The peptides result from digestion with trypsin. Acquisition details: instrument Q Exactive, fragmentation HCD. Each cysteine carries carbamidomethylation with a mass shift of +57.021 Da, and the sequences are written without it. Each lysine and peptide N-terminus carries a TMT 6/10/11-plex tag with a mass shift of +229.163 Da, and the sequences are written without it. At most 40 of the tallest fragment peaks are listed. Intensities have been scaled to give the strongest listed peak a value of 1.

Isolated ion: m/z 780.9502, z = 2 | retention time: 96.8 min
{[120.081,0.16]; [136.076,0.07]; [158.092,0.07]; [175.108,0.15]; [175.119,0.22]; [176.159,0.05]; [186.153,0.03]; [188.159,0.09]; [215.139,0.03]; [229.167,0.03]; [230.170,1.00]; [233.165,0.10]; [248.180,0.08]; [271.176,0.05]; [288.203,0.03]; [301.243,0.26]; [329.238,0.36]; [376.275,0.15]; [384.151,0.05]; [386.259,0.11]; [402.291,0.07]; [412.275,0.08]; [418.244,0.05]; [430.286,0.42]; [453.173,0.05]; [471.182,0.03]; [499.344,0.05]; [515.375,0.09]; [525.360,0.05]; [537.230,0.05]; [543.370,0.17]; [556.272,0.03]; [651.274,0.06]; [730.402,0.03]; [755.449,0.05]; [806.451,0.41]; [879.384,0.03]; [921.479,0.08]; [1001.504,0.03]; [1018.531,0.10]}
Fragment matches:
175.119	y1 +R
288.203	y2 +I
806.451	y7
921.479	y8 +N(deam)
1018.531	y9 +P
329.238	b1 +V
430.286	b2 +T
543.370	b3 +I
755.449	b5 +PN(deam)
158.092	y1-NH3
271.176	y2-NH3
418.244	y3-NH3
1001.504	y9-NH3
412.275	b2-H2O
525.360	b3-H2O
301.243	a1
402.291	a2
515.375	a3
215.139	int TI
384.151	int PN(deam)GN
471.182	int PN(deam)GNS
120.081	immonium F
230.170	tag ion
Sequence: VTIPN(deam)GNSIFIR
Conf.: near certain
Lower-ranked matches: nothing close
Mods: deamidation on N5; Calculated monoisotopic mass: 1559.8874 Da; Intensity explained: 77%; Bond coverage: 7 of 11; Observed mass: 1559.886 Da; Order taken from the database: G6-F10